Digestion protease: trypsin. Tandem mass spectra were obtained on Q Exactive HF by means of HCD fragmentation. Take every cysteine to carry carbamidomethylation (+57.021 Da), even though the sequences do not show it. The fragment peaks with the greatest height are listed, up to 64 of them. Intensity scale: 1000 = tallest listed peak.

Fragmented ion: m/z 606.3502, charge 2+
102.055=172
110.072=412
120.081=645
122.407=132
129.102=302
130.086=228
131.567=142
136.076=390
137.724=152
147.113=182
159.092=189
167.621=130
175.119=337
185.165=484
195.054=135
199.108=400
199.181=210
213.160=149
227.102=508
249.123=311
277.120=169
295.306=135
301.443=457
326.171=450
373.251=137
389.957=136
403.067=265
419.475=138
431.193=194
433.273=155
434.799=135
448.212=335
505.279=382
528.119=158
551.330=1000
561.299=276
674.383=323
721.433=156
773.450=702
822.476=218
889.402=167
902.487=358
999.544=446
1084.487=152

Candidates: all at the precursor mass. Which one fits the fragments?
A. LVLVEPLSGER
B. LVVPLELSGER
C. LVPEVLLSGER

Pick C, LVPEVLLSGER. Match counts for b and y ions: 5 for A, 5 for B and 8 for C.

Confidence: confident, 99%
Peak identities: 102.06: E immonium, 175.12: y1, 185.17: a2, 213.16: b2, 326.17: int. VPE, 431.19: y4-NH3, 448.21: y4, 561.30: y5, 674.38: y6, 773.45: y7, 902.49: y8, 999.54: y9